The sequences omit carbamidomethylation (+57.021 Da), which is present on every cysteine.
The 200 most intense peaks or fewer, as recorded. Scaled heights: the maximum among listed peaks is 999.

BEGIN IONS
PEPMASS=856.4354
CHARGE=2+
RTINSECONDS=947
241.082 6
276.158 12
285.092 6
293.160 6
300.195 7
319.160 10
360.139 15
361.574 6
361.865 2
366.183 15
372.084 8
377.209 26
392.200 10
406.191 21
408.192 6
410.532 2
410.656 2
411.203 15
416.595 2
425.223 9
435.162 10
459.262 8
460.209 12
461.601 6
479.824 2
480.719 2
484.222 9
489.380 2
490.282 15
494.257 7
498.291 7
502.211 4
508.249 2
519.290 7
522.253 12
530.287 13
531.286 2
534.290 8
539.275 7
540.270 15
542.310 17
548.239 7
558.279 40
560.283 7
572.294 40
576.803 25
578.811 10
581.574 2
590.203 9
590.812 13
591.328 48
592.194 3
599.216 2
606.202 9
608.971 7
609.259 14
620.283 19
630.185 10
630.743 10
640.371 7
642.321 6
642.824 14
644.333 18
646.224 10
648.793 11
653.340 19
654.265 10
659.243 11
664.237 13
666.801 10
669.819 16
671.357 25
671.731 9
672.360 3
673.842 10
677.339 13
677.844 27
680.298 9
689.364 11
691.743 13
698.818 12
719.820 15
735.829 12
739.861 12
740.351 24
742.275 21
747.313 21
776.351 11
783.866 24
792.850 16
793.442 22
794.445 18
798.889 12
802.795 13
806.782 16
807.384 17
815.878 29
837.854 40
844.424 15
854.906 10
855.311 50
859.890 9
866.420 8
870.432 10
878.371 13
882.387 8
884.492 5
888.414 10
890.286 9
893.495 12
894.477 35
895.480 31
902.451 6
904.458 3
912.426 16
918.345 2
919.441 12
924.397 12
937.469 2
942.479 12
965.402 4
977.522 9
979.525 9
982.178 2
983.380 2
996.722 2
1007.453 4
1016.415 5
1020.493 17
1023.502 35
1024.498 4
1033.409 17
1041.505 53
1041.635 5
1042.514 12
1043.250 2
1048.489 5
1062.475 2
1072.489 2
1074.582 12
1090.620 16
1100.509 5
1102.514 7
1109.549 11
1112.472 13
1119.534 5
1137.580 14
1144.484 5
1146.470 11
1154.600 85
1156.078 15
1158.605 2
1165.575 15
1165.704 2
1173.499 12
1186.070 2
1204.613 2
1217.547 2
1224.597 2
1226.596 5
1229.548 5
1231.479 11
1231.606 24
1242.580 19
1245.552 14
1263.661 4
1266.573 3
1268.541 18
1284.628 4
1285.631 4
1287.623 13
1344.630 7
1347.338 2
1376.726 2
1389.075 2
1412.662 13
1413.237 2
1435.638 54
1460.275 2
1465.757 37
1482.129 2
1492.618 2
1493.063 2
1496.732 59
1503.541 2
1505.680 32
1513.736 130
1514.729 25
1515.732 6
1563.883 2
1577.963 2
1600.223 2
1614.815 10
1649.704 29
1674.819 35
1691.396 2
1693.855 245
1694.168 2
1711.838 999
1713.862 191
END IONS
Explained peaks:
276.16 y2 +EK
377.21 y3 +T
490.28 y4 +I
591.33 y5 +T
793.44 y7 +TT
894.48 y8 +T
1041.51 y9 +M[Oxidation]
1154.60 y10 +I
642.32 y11 2+ +E
1412.66 y12 +E
1513.74 y13 +T
300.20 b3 +VVT
558.28 b5 +EE
671.36 b6 +I
919.44 b8 +M[Oxidation]T
1020.49 b9 +T
1023.50 y9-H2O
1137.58 y10-NH3
1496.73 y13-NH3
540.27 b5-H2O
653.34 b6-H2O
360.14 int. TEE
672.36 b6 13C
794.45 y7 13C
895.48 y8 13C
1024.50 y9-H2O 13C
1042.51 y9 13C
1514.73 y13 13C
1515.73 y13 13C2
Rank 1: VVTEEIM[Oxidation]TTTTITEK
P(correct): 99%
Modified residues: oxidation on M7 | Molecular formula: C72H126N16O29S | Explained intensity: 20% | Neutral mass: 1710.856 Da | Order not fixed by the main ion series: E14-K15

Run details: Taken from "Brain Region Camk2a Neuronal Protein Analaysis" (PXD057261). Sample species: Mus musculus. Recorded for this sample: extract: BONCAT-labelled protein enrichment (DBCO beads). The protein sample was treated with trypsin for digestion. The measurements were made on timsTOF Pro.